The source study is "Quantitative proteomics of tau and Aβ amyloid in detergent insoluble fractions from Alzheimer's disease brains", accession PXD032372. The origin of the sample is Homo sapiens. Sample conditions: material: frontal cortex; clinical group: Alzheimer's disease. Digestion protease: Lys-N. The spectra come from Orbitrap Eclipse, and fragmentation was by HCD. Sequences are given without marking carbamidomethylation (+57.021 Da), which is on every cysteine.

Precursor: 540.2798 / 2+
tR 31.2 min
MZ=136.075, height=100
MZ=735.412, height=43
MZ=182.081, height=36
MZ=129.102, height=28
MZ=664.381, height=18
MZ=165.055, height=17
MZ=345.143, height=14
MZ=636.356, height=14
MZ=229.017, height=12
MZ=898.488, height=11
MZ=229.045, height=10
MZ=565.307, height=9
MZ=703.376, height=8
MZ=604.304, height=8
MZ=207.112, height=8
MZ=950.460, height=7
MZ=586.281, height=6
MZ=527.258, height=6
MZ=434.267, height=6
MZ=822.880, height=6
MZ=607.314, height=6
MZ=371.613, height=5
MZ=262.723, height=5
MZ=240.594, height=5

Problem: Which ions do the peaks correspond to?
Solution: 136.075 [immonium Y]; 182.081 [y1]; 345.143 [y2]; 565.307 [b5]; 586.281 [y5]; 664.381 [b6]; 735.412 [b7]; 898.488 [b8]

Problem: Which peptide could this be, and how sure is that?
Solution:
- KHVEAVAYY - 0.99